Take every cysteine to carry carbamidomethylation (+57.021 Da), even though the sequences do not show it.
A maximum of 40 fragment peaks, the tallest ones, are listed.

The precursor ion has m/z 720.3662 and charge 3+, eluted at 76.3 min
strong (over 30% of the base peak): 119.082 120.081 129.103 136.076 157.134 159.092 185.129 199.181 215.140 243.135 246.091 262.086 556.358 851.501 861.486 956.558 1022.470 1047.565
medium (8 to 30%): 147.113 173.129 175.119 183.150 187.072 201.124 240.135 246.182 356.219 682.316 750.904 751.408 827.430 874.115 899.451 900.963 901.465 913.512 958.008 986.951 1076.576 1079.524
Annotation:
120.081,Imm-F
129.103,y1-H2O
136.076,Imm-Y
147.113,y1
246.091,b2
556.358,y5
827.430,y14(2+)
900.963,y15(2+)
901.465,y15(2+) 13C
913.512,y8
1076.576,y9
Sequences that fit:
1. MNLFDVYSLYDIEPVRGK	fairly high
PTMs: none
Matched intensity: 33%
Measured neutral mass: 2158.077 Da
Stretches of unproven order: M1-N2, D5-L9, D11-E13, P14-G17

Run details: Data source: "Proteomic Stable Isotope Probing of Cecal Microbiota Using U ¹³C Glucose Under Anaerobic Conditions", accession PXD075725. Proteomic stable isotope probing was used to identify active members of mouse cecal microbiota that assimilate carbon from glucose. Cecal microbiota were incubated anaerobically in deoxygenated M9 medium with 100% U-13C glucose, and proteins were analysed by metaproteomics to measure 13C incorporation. Sample conditions: organism: mouse cecal microbiota; treatment: 100% U-13C glucose labelling; medium: deoxygenated M9 medium with 0.3 g/L sodium thioglycolate; setting: anaerobic incubation. Protease for the digest: trypsin. Fragment spectra were generated by HCD and measured on Orbitrap Fusion Lumos.